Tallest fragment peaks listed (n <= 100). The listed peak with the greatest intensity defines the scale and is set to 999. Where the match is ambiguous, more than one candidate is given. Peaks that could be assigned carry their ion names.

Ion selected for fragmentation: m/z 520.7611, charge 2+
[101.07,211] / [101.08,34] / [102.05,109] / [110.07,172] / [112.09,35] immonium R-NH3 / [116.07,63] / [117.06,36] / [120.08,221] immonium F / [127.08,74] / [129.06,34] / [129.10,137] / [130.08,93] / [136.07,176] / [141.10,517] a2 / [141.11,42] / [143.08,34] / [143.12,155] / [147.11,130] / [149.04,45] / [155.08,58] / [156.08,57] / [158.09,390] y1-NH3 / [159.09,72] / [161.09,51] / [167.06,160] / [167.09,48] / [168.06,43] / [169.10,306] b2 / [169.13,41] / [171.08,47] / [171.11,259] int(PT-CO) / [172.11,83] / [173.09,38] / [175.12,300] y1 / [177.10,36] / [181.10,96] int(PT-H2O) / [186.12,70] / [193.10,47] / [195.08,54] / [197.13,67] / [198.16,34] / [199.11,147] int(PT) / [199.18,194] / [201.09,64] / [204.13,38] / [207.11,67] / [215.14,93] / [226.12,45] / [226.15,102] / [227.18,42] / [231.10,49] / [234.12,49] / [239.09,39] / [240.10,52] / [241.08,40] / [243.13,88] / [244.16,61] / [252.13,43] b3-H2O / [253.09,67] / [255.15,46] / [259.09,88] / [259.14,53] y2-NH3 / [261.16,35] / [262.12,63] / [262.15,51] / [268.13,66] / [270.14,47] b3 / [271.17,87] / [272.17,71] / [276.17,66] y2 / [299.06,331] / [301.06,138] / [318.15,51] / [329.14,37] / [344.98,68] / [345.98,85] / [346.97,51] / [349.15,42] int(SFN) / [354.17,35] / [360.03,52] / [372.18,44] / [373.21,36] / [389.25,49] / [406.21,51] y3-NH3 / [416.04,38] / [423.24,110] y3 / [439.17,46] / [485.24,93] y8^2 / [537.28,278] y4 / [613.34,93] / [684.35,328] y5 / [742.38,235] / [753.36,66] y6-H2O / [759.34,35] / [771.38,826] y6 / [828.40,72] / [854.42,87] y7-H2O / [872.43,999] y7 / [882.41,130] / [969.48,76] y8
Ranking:
1. APTSFNFTR	0.99
PTMs: none
Monoisotopic mass: 1039.5087 Da
Precursor error: -1.0 ppm
Backbone bonds with an ion: 8 of 8
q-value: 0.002
Cleavage: one end was not made by the enzyme

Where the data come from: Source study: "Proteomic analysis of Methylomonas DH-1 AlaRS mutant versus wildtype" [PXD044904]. The sample was obtained from Methylomonas sp. The study asks why a single-point mutation (L219M) in alanyl-tRNA synthetase raises lactate tolerance in the methanotroph Methylomonas sp. DH-1. Whole-cell proteomes of strains carrying wild-type AlaRS or AlaRS L219M were compared under normal growth and lactate stress. Cell lysate proteins (100 µg) in TEAB reduced with DTT, alkylated with IAA, trypsin-digested, desalted on Oasis HLB; nanoLC on PepMap C18 50 cm, 130 min gradient; Q Exactive Plus positive mode, data-dependent top 12. Recorded for this sample: strain: DH-1; material: cells; medium: nitrate mineral salts medium with 20% methane. Peptides were generated by digestion with trypsin. These are HCD spectra acquired on Q Exactive Plus.